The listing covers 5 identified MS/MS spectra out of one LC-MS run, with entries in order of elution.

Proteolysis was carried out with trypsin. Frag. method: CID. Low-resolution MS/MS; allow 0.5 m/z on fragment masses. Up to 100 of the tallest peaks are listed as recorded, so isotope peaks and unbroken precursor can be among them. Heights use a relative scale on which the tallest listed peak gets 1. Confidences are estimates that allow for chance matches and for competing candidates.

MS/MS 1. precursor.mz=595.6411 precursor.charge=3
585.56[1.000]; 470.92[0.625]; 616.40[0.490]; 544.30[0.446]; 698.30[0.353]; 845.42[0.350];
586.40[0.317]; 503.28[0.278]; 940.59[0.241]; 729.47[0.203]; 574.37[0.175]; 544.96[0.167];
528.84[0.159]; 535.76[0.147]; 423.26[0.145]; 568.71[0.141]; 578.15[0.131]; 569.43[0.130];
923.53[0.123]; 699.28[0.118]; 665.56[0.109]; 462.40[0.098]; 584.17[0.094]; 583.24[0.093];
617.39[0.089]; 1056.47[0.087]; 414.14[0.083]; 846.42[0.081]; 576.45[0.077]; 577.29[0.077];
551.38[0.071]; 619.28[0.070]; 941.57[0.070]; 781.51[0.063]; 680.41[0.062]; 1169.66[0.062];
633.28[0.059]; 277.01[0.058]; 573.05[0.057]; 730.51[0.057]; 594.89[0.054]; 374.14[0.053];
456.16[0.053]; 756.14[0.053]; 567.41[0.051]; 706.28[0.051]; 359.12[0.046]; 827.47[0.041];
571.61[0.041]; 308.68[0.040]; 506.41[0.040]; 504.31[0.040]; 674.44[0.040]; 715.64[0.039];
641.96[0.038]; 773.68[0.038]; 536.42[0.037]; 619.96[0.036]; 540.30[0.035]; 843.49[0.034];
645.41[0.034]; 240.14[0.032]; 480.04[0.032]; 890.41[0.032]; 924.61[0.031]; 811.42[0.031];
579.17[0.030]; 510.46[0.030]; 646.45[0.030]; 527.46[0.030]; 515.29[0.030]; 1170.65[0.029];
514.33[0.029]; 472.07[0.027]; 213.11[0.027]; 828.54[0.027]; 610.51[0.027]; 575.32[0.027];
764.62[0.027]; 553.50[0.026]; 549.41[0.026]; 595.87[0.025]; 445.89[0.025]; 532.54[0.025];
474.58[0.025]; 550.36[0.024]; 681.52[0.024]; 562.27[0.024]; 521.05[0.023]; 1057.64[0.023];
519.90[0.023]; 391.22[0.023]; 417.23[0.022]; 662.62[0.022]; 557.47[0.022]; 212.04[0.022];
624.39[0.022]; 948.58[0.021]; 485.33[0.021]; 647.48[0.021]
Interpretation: [-17.0265]-QKDTLEM[+15.9949]PNLIEVQK (confidence 99%)
Calculated mass: 1783.9026 Da
Precursor error: -0.6 ppm
From protein: DNA-directed RNA polymerase subunit beta (rpoB, A0A1M5ZRY5)
Residues: 22-36
Measured neutral mass: 1783.901 Da
Ion assignments: y4 503.28, y5 616.40, y6 729.47, y7 843.49, y8 940.59, y8(2+) 470.92, y9(2+) 544.30, y11(2+) 665.56, b2 240.14, b4 456.16, b5 569.43, b6 698.30, b7 845.42, b7(2+) 423.26, b9 1056.47, b9(2+) 528.84, b10 1169.66, b10(2+) 585.56, y4-18 485.33, y8-17 923.53, y9-17(2+) or y9-18(2+) 535.76, y4 13C 504.31, y5 13C 617.39, b6 13C 699.28, y6 13C 730.51, b7 13C 846.42, y8-17 13C 924.61, y8 13C 941.57, b9 13C 1057.64, b10 13C 1170.65

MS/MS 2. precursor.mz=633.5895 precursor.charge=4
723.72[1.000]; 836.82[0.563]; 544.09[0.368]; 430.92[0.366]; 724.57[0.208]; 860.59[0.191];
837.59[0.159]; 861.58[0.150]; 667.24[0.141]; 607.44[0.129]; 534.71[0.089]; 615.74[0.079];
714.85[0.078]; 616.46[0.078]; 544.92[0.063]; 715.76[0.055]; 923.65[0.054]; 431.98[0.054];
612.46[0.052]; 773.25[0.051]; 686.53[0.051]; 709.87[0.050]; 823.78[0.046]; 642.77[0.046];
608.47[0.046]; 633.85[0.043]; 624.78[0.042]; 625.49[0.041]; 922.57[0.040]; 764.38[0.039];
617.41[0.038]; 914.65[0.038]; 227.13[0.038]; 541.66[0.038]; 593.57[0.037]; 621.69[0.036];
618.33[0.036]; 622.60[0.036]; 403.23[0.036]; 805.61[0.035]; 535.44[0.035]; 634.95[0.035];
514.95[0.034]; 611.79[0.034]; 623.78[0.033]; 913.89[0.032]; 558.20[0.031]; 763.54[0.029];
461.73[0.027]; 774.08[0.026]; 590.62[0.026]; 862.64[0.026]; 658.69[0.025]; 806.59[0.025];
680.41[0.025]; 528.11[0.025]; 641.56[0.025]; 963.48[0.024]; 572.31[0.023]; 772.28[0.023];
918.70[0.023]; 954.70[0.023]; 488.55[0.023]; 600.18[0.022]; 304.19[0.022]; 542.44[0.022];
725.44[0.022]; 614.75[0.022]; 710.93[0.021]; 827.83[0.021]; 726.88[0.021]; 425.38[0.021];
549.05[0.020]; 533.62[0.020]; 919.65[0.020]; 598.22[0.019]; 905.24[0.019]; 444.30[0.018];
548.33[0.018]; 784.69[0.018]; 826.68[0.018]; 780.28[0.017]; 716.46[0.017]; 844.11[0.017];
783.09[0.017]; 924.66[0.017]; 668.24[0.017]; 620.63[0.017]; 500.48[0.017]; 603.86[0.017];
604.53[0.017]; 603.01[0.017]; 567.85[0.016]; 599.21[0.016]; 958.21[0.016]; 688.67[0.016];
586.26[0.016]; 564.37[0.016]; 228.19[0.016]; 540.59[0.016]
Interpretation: VKTYEAIIKGDNIPEPGVPESFK (confidence 99%)
Calculated mass: 2530.3319 Da
Precursor error: -1.2 ppm
From protein: DNA-directed RNA polymerase subunit beta (rpoB, A0A1M5ZRY5)
Residues: 1169-1191
Measured neutral mass: 2530.329 Da
Ion assignments: y5 607.44, y8 860.59, y8(2+) 430.92, y10(2+) 544.09, b12(2+) 667.24, b13(2+) 723.72, b15(2+) 836.82, y5 13C 608.47

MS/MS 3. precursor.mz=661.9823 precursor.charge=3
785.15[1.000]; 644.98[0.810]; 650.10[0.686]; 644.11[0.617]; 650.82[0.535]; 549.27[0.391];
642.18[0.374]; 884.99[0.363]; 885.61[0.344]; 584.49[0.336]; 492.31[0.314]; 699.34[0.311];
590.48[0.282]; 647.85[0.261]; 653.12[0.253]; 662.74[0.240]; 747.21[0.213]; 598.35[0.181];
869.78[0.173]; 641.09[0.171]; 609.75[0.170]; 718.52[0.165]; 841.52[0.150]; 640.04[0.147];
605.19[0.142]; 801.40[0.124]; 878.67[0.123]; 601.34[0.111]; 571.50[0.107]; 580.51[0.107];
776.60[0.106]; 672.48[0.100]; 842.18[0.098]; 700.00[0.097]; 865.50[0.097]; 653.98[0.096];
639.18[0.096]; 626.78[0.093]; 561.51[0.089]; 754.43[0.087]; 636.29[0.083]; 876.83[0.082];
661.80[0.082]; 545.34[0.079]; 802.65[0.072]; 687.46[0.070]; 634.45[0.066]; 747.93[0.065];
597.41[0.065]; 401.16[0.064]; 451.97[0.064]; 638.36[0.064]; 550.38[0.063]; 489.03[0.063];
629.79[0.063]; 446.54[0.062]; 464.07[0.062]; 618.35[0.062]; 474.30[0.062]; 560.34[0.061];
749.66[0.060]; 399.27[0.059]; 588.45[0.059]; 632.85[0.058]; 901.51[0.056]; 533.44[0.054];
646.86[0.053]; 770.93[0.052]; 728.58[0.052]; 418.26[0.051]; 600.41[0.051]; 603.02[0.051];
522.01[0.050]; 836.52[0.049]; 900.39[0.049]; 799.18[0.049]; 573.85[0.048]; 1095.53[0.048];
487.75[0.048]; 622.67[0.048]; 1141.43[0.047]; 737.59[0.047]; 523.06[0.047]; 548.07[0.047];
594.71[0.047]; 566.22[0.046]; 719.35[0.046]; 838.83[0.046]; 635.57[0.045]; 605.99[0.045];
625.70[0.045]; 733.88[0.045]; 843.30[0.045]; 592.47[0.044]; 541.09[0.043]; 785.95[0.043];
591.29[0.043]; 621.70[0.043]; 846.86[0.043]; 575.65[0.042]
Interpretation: NNGDSIAEVTGTYLGPTM[+15.9949]K (confidence 99%)
Calculated mass: 1982.9255 Da
Precursor error: -0.2 ppm
From protein: Carbon starvation protein CstA (SAMN02745229_01550, A0A1M5YL85)
Residues: 105-123
Measured neutral mass: 1982.925 Da
Ion assignments: y5 549.27, y17(2+) 878.67, b4 401.16, b6 601.34, b7 672.48, b8 801.40, b9 900.39, b12(2+) 580.51, b14(2+) 718.52, b15(2+) 747.21, b12-18(2+) 571.50, b13-18(2+) 653.12, y4 or y9(2+) 492.31, y5 13C 550.38

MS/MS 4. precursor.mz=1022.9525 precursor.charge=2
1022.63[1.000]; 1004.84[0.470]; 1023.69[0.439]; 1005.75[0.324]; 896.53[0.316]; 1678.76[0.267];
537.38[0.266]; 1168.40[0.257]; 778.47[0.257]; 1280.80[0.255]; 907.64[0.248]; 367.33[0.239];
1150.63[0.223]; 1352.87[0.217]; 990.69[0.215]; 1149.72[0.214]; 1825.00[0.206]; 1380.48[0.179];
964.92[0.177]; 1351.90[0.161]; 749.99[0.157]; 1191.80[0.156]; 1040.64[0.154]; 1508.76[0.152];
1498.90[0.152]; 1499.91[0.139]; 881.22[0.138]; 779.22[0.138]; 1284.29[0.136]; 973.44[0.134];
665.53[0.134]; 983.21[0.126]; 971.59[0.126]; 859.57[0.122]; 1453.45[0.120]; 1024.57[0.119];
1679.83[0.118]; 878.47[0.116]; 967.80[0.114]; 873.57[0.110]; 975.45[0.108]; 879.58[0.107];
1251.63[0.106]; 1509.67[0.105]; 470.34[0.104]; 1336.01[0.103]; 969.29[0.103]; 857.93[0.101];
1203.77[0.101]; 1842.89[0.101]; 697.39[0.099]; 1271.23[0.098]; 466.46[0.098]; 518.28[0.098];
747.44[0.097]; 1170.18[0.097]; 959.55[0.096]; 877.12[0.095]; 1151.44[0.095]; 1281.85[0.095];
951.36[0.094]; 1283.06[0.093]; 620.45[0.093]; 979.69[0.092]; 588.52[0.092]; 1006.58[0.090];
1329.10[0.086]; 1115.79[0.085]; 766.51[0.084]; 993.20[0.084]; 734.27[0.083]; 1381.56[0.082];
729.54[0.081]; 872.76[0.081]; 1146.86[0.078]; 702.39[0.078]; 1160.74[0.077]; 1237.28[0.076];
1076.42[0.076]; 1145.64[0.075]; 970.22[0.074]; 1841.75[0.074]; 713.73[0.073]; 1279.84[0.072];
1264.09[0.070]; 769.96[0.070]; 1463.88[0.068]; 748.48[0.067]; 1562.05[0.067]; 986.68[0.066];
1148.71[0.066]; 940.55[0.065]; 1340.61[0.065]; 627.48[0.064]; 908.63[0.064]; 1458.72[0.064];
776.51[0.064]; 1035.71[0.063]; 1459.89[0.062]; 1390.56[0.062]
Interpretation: DTDSQM[+15.9949]AMNQEIQAVYGK (confidence 99%)
Calculated mass: 2043.8878 Da
Precursor error: +1.3 ppm
From protein: YidC/Oxa1 family membrane protein insertase (SAMN02745229_03285, A0A1M6C5X2)
Residues: 87-104
Measured neutral mass: 2043.890 Da
Ion assignments: y3 367.33, y4 466.46, y5 537.38, y6 665.53, y7 778.47, y8 907.64, y9 1035.71, y10 1149.72, y11 1280.80, y12 1351.90, y13 1498.90, y13(2+) 749.99, b8 896.53, b12 1380.48, b13 1508.76, b15 1678.76, b16 1841.75, b7-18 747.44, b8-18 878.47, y8 13C 908.63, y11 13C 1281.85, b12 13C 1381.56, y13 13C 1499.91, b13 13C 1509.67, b15 13C 1679.83, b16 13C 1842.89

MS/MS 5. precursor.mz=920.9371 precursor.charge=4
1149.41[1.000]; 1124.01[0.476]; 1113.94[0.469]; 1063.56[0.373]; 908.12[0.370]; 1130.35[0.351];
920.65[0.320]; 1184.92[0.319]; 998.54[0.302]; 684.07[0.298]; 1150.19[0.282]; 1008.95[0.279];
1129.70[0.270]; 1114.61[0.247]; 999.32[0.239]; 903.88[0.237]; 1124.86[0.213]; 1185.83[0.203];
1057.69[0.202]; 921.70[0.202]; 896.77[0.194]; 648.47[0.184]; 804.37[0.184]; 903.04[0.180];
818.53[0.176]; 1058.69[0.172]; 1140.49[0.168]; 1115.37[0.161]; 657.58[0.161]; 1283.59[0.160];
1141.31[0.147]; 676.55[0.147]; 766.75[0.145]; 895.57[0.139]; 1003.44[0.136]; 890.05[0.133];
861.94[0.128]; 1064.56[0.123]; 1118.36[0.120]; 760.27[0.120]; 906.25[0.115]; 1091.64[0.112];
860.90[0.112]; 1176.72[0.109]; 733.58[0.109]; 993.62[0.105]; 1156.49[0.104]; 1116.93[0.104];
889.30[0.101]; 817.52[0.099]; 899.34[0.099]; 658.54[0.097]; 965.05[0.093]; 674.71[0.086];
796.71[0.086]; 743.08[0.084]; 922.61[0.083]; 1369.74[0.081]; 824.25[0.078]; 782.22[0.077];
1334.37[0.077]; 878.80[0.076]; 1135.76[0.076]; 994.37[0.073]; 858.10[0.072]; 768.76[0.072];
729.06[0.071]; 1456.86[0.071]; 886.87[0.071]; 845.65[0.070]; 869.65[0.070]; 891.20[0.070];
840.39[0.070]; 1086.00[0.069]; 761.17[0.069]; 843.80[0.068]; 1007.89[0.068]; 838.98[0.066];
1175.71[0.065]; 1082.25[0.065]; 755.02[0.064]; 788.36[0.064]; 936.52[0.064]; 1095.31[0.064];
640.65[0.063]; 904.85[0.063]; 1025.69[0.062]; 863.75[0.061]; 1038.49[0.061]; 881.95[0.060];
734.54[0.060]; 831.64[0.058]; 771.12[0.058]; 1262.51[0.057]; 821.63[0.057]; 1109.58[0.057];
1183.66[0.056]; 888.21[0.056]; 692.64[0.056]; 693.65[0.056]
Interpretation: YLDTFNDGATNTAATEEM[+15.9949]IAALAGDNSEAATFIKK (confidence 90%)
Calculated mass: 3679.7200 Da
Precursor error: -0.2 ppm
From protein: Pyruvate:ferredoxin oxidoreductase (SAMN02745229_01393, A0A1M5XY24)
Residues: 916-950
Measured neutral mass: 3679.719 Da
Ion assignments: y13(2+) 676.55, y19(2+) 998.54, y21(2+) 1113.94, y22(2+) 1149.41, y23(2+) 1184.92, b17(2+) 908.12